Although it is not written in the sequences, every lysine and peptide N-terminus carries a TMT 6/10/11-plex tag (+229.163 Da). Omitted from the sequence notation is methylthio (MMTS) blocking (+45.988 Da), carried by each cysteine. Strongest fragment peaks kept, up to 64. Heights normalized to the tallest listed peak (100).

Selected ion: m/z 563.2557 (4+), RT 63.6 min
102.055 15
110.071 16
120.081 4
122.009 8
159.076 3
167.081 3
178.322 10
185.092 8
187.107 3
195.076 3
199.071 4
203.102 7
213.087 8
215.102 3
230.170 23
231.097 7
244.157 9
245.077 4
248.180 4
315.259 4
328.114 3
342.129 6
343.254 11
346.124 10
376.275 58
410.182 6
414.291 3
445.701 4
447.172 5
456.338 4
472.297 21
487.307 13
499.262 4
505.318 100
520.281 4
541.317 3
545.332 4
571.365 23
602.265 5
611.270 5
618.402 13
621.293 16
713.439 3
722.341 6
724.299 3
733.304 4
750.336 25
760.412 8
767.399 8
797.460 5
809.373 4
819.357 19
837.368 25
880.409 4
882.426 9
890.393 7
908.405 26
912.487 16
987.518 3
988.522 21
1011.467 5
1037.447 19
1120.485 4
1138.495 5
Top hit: IECESAETTEDCIEK (99%)
Mods: only the fixed ones
Calculated mass: 2248.9977 Da
Precursor mass error: -1.8 ppm
Intensity explained: 72%
Neutral mass: 2248.994 Da
Residues whose order the peaks leave open: none
Labelled peaks: {"102.055": "immonium E", "159.076": "internal SA", "185.092": "internal TT-H2O", "203.102": "internal TT", "213.087": "internal ET-H2O", "230.170": "tag ion", "231.097": "internal ET", "244.157": "y2-H2O++", "245.077": "internal ED", "315.259": "a1", "328.114": "internal TED-H2O", "343.254": "b1", "346.124": "internal TED", "376.275": "y1", "447.172": "internal TTED", "472.297": "b2", "487.307": "y2-H2O", "505.318": "y2", "618.402": "y3", "621.293": "b3", "722.341": "a4", "750.336": "b4", "767.399": "y4", "809.373": "a5", "819.357": "b5-H2O", "837.368": "b5", "880.409": "a6", "882.426": "y5", "890.393": "b6-H2O", "908.405": "b6", "1011.467": "y6", "1037.447": "b7", "1120.485": "b8-H2O", "1138.495": "b8"}

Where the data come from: The sample originates from Mus musculus. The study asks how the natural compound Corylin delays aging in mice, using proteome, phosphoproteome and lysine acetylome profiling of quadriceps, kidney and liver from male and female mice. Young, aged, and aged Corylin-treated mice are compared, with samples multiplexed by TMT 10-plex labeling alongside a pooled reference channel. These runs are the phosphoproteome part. Experimental condition: strain: C57BL/6J; material: quadriceps muscle; extract: TiO2 phosphopeptide enrichment (acetyl-lysine flow-through); sex: female; mixed groups: young, aged, aged + Corylin, pooled reference. Digestion protease: trypsin. Instrument = Orbitrap Fusion Lumos.